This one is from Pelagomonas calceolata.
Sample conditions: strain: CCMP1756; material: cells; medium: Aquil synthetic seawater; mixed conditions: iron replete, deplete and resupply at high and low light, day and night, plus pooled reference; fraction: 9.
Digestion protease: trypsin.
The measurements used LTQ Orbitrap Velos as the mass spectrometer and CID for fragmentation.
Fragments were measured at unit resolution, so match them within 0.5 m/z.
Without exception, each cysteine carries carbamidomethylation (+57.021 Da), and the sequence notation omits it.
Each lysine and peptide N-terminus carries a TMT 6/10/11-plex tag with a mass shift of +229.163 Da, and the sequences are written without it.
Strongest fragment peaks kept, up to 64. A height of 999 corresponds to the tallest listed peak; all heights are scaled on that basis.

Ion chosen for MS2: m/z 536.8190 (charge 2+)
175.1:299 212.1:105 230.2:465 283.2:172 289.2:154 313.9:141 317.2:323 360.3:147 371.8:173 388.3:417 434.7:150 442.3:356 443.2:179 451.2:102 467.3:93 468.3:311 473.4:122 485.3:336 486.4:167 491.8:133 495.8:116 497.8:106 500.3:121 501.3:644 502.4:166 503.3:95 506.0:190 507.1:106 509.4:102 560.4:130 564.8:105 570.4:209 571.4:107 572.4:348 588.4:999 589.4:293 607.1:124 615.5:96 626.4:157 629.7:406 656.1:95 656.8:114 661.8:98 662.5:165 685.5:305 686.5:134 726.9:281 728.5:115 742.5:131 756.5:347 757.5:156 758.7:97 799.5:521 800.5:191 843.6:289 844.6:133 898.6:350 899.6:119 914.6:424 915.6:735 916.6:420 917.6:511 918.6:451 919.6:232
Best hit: SALSPGGVR (firm, 99%)
PTMs: only the fixed ones | Formula: C43[13C]4H82N13[15N]O14 | Backbone bonds with an ion: 7 of 8 | Measured neutral mass: 1071.623 Da
Ions assigned: 588.4 = b4, 501.3 = b3, 799.5 = b7, 388.3 = y4 or b2, 898.6 = b8, 572.4 = y6, 756.5 = y8, 485.3 = y5, 317.2 = b1, 685.5 = y7, 175.1 = y1, 589.4 = b4 iso1, 570.4 = b4-H2O, 800.5 = b7 iso1, 502.4 = b3 iso1, 757.5 = y8 iso1, 289.2 = a1, 360.3 = a2, 686.5 = y7 iso1, 742.5 = b6, 560.4 = a4, 473.4 = a3, 899.6 = b8 iso1